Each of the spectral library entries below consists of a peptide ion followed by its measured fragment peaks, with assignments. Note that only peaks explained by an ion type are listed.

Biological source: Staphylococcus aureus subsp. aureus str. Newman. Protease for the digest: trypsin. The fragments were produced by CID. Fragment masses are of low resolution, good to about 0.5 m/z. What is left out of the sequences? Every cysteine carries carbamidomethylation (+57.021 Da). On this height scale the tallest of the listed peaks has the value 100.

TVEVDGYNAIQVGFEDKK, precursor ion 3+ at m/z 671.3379
- 906.5 | 100 "y16(2+)"
- 878.3 | 27 "b8"
- 842.1 | 21 "y15(2+)"
- 792.3 | 17 "y14(2+)"
- 879.1 | 13 "b8+i"
- 596.2 | 10 "b11(2+)"
- 735.0 | 9 "y13(2+)"
- 330.2 | 3 "b3"
- 723.4 | 2 "y6"
Certainty: 0.99

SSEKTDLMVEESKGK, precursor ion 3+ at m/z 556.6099
- 677.5 | 100 "y6"
- 892.5 | 82 "b8"
- 761.5 | 70 "b7 or b14(2+)"
- 548.3 | 66 "y5"
- 776.6 | 59 "y7"
- 747.8 | 29 "y13(2+)"
- 388.7 | 29 "y7(2+)"
- 893.6 | 27 "b8+i"
- 678.4 | 27 "y6+i"
- 683.2 | 23 "y12(2+)"
- 619.1 | 22 "y11(2+)"
- 454.4 | 20 "y8(2+)"
- 419.3 | 20 "y4"
- 991.7 | 18 "b9"
- 777.6 | 18 "y7+i"
- 527.9 | 16 "y14(3+)"
- 510.8 | 14 "y9(2+)"
- 648.4 | 14 "b6"
- 530.4 | 12 "y5-H2O"
- 533.5 | 9 "b5"
- 498.7 | 8 "y13(3+)"
- 549.3 | 6 "y5+i"
- 446.8 | 6 "b8(2+)"
- 907.6 | 6 "y8"
- 992.8 | 3 "b9+i"
- 649.4 | 3 "b6+i"
Certainty: 0.99